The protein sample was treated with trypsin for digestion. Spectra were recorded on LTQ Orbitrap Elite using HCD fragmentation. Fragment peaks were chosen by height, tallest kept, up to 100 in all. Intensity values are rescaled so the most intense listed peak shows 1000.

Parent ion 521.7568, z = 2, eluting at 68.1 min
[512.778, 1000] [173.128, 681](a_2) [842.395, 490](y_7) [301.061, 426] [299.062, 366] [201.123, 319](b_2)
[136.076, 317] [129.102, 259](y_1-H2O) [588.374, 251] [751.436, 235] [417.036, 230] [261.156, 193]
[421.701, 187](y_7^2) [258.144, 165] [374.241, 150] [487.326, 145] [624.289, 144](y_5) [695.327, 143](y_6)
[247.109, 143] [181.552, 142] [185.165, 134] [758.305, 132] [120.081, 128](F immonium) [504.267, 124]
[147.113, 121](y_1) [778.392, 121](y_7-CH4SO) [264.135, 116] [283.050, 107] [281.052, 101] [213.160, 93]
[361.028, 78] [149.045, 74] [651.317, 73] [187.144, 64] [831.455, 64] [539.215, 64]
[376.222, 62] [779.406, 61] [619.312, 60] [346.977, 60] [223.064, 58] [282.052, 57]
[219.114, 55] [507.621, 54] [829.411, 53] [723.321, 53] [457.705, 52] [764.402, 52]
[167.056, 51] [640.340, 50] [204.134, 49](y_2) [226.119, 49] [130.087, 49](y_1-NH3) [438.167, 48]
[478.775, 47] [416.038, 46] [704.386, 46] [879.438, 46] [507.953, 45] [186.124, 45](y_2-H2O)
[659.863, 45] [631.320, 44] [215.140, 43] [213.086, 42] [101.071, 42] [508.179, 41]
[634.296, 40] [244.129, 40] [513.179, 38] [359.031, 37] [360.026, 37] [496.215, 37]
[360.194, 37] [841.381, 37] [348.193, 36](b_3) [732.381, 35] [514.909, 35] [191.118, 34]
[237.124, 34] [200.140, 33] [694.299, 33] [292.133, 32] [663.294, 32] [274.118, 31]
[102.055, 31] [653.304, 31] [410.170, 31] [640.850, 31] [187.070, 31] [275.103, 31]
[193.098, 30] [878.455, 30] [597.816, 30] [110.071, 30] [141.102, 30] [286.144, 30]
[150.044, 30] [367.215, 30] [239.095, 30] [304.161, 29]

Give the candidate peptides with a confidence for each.
1. TVFAC[+57.0215]LM[+15.9949]GK: 99%

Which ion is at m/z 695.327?
m/z: 695.327 | Ion: y_6 | Description: the last 6 residues (ACLMGK), charge 1+